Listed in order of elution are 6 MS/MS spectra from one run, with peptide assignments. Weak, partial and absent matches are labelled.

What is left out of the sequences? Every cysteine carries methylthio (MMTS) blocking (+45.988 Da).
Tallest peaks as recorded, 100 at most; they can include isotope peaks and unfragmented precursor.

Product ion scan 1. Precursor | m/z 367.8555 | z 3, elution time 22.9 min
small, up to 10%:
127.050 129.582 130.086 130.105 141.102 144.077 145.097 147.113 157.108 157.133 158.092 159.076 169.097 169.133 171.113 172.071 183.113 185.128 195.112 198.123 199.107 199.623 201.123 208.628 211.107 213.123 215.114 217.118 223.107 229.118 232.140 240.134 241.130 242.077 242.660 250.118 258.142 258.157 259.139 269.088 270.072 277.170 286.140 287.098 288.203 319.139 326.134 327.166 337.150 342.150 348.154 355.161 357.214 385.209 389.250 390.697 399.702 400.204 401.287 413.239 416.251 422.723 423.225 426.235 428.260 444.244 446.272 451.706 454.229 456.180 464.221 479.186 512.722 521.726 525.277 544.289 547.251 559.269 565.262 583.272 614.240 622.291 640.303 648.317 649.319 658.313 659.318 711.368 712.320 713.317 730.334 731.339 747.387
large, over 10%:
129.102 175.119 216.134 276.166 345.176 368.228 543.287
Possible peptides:
1. SKEVDD[Dehydrated]GITR (0.85)
2. none of these (0.15)
Modified residues: dehydration on D6
Theoretical neutral mass: 1100.5462 Da
Explained intensity: 50%
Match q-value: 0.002
Observed mass: 1100.545 Da
Marked peaks: 276.166 y2, 175.119 y1, 216.134 b2, 345.176 b3, 543.287 y5, 277.170 y2 isotope, 259.139 y2-NH3, 158.092 y1-NH3, 444.244 b4, 327.166 b3-H2O, 428.260 y4-H2O, 658.313 y6, 348.154 b7-H2O++, 201.123 int. EV-CO, 198.123 b2-H2O, 389.250 y3, 640.303 y6-H2O, 211.107 int. EV-H2O, 559.269 b5, 129.582 y2-H2O++, 199.107 b2-NH3, 258.157 y2-H2O, 416.251 a4, 464.221 b9++, 229.118 int. EV, 171.113 int. GI, 544.289 y5 isotope, 659.318 y6 isotope, 270.072 int. DD[Dehydrated]G, 446.272 y4, 157.108 y1-H2O, 525.277 y5-H2O, 426.235 b4-H2O, 357.214 int. KEV

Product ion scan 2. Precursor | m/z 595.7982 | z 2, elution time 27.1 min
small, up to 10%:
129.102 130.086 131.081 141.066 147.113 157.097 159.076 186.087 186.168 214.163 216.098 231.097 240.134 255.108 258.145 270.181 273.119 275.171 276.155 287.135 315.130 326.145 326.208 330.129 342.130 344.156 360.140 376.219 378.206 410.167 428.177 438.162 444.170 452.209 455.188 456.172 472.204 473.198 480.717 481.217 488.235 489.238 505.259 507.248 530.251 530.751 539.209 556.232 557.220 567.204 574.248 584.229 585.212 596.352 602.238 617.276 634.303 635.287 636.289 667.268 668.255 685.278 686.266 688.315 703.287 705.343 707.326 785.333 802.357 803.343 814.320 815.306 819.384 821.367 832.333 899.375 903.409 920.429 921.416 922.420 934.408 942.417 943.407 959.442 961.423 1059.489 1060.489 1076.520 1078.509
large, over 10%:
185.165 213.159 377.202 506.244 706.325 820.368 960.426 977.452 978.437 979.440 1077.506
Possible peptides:
1. IVGTNAEETQ[Deamidated]K (0.95)
Modified residues: deamidation on Q10
Theoretical neutral mass: 1189.5826 Da
Explained intensity: 84%
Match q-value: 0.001
Observed mass: 1189.582 Da
Marked peaks: 185.165 a2, 978.437 y9, 979.440 y9 isotope, 213.159 b2, 1077.506 y10, 820.368 y7, 960.426 y9-H2O, 377.202 y3, 706.325 y6, 506.244 y4, 635.287 y5, 921.416 y8, 186.168 a2 isotope, 147.113 y1, 1078.509 y10 isotope, 961.423 y9-H2O isotope, 480.717 y9-H2O++, 129.102 y1-H2O, 270.181 b3, 258.145 y2-H2O, 344.156 int. GTNA, 488.235 y4-H2O, 530.251 y10-H2O++, 821.367 y7 isotope, 803.343 y7-NH3, 186.087 int. NA, 1059.489 y10-H2O, 130.086 y1-NH3, 707.326 y6 isotope, 276.155 y2, 617.276 y5-H2O, 273.119 int. GTN, 157.097 int. VG, 636.289 y5 isotope, 159.076 int. GT, 922.420 y8 isotope, 131.081 int. GT-CO, 214.163 b2 isotope, 481.217 y9-H2O++ isotope, 342.130 int. EET-H2O, 444.170 int. NAEE, 530.751 y10-H2O++ isotope, 507.248 y4 isotope, 255.108 int. GTN-H2O, 231.097 int. ET, 802.357 y7-H2O, 315.130 int. NAE, 141.066 int. GT-H2O, 452.209 y8-H2O++, 330.129 int. AEE, 1060.489 y10-H2O isotope, 360.140 int. EET, 216.098 int. TN, 903.409 y8-H2O, 688.315 y6-H2O, 378.206 y3 isotope, 489.238 y4-H2O isotope, 287.135 int. TNA

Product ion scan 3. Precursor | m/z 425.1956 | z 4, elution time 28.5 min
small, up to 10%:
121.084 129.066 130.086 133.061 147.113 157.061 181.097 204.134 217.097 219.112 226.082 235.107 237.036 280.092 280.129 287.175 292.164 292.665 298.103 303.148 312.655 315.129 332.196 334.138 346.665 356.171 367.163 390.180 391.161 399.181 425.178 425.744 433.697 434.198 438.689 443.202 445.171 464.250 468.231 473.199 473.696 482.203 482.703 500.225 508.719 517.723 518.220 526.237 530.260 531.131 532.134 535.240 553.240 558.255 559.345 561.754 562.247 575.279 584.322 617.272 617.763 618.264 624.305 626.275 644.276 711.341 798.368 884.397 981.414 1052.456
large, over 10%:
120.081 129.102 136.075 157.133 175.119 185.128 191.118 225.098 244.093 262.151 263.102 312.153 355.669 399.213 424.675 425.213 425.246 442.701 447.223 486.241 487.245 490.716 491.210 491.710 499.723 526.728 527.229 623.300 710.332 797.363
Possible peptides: unknown
Observed mass: 1696.753 Da

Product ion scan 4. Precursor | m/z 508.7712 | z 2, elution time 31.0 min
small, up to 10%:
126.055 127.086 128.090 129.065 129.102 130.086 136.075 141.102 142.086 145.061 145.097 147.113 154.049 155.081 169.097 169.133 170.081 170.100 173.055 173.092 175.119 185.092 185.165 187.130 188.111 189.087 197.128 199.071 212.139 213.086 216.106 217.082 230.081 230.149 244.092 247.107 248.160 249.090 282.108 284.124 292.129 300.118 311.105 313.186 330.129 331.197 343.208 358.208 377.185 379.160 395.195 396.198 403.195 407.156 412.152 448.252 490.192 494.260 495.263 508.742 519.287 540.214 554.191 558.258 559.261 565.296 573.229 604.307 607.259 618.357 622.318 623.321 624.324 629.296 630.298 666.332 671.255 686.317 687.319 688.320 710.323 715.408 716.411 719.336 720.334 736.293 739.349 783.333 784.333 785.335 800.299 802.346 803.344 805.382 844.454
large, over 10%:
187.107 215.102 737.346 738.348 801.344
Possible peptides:
1. ATEPVASVSR (0.75)
2. none of these (0.25)
Observed mass: 1015.528 Da
Marked peaks: 715.408 y7, 519.287 y5, 155.081 b2-H2O, 716.411 y7 isotope, 618.357 y6, 358.208 y7++, 173.092 b2, 284.124 b3-H2O, 145.097 a2, 448.252 y4, 175.119 y1, 844.454 y8, 343.208 y3-H2O

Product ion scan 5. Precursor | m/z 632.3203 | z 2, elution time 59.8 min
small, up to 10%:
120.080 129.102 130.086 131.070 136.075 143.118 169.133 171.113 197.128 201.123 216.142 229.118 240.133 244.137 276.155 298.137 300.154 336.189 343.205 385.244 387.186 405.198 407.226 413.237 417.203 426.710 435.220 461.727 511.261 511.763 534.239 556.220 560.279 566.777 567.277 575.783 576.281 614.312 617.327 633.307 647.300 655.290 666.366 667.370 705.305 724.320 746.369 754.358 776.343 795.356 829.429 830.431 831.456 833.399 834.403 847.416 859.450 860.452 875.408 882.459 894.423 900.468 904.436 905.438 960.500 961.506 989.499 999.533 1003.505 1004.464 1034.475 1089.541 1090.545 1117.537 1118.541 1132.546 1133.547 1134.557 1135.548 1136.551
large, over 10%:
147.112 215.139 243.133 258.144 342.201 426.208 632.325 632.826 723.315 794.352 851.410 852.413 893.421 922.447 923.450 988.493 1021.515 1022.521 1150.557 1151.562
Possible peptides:
1. LEVAPVVEEEK and a sodium ion in place of a proton (+21.982 Da), position not fixed by the fragments (0.90)
Protein: Biotin carboxyl carrier protein of acetyl-CoA carboxylase (AXG93_3932s1090, A0A176VKB0)
Location: 72-82
Observed mass: 1262.626 Da
Marked peaks: 243.133 b2, 851.410 y7, 1021.515 y9, 922.447 y8, 215.139 a2, 632.325 p++, 1150.557 y10, 1022.521 y9 isotope, 852.413 y7 isotope, 342.201 b3, 923.450 y8 isotope, 426.208 y7++, 988.493 b9, 147.112 y1, 632.826 p++ isotope, 1151.562 y10 isotope, 258.144 y2-H2O, 960.500 a9, 130.086 y1-NH3, 1117.537 b10, 1089.541 a10, 276.155 y2, 575.783 y10++, 511.261 y9++, 833.399 y7-H2O, 129.102 y1-H2O, 461.727 y8++, 1132.546 y10-H2O, 244.137 b2 isotope, 859.450 b8, 754.358 y6, 1003.505 y9-H2O, 655.290 y5, 201.123 int. EV-CO, 904.436 y8-H2O, 197.128 int. PV, 511.763 y9++ isotope, 426.710 y7++ isotope, 989.499 b9 isotope, 143.118 int. VA-CO, 229.118 int. EV, 576.281 y10++ isotope, 171.113 int. VA, 1133.547 y10-H2O isotope, 566.777 y10-H2O++, 216.142 a2 isotope, 387.186 y3-H2O, 1090.545 a10 isotope, 831.456 a8, 556.220 y4, 413.237 b4, 905.438 y8-H2O isotope, 1118.541 b10 isotope, 169.133 int. PV-CO, 417.203 y7-H2O++, 961.506 a9 isotope, 705.305 int. PVVE[Cation:Na]EE, 343.205 b3 isotope, 405.198 y3, 834.403 y7-H2O isotope, 567.277 y10-H2O++ isotope, 300.154 int. EVA, 860.452 b8 isotope, 385.244 a4, 1134.557 y10-H2O 2nd isotope

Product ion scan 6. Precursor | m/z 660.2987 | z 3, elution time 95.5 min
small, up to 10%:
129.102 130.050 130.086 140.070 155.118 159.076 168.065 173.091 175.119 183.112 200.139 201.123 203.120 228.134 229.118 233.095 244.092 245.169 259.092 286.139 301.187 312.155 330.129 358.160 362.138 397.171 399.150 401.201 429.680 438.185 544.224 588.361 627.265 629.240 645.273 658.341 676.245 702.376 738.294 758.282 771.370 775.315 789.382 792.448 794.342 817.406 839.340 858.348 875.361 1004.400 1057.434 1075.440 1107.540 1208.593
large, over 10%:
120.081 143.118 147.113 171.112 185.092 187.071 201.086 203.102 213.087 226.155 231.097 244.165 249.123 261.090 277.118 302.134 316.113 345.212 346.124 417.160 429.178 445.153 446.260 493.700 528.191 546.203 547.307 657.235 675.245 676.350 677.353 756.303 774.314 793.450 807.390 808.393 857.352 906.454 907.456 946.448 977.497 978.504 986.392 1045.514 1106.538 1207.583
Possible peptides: no reliable match
Observed mass: 1977.874 Da

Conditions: Source species: Marchantia polymorpha. The protease used was trypsin. For these measurements the instrument was Orbitrap Exploris 480 and fragmentation was done by HCD.